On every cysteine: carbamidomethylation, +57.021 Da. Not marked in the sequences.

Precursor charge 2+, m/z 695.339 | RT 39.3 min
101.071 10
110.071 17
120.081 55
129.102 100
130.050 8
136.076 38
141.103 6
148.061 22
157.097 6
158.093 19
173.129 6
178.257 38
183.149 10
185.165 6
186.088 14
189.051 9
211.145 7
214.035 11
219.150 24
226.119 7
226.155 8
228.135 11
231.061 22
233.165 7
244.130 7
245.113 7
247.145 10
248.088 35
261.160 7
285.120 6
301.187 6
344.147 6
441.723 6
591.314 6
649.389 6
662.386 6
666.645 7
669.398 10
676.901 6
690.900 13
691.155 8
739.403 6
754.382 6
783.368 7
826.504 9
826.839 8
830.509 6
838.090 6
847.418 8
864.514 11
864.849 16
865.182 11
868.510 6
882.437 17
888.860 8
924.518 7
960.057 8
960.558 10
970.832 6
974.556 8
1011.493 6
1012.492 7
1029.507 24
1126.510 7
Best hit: VFDKTYQFLND (99%)
Monoisotopic mass: 1388.6612 Da
Matched intensity: 34%
Cleavages seen: 6 of 10
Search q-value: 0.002
From protein: Ribosomal RNA processing protein 36 homolog (RRP36, Q96EU6)
Location: 133-143
Observed mass: 1388.663 Da
Peptide ends: one end was not made by the enzyme
Residues the ladder does not order: V1-F2, D3-T5, N10-D11
Marked peaks: [(248.088, "y2 +ND"), (247.145, "b2 +VF"), (591.314, "b5 +DKT"), (754.382, "b6 +Y"), (882.437, "b7 +Q"), (441.723, "b7^2"), (1029.507, "b8 +F"), (231.061, "y2-NH3"), (344.147, "y3-NH3"), (1126.510, "y9-NH3"), (1011.493, "b8-H2O"), (219.150, "a2"), (101.071, "Q immonium"), (120.081, "F immonium"), (136.076, "Y immonium"), (1012.492, "b8-H2O+i")]

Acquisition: Organism of origin: Homo sapiens. HA/SBP-tagged ACAD10 affinity-purified from HepG2 lysate with anti-HA or streptavidin beads; S-Trap digestion with trypsin/LysC; nano-LC reversed-phase C18 gradient; Orbitrap Fusion Lumos DDA with HCD, Orbitrap MS1/MS2; Proteome Discoverer Sequest search. Conditions of this sample: material: cell lysate affinity pull-down; extract: anti-HA pull-down. The measurements used Orbitrap Fusion Lumos as the mass spectrometer and HCD for fragmentation.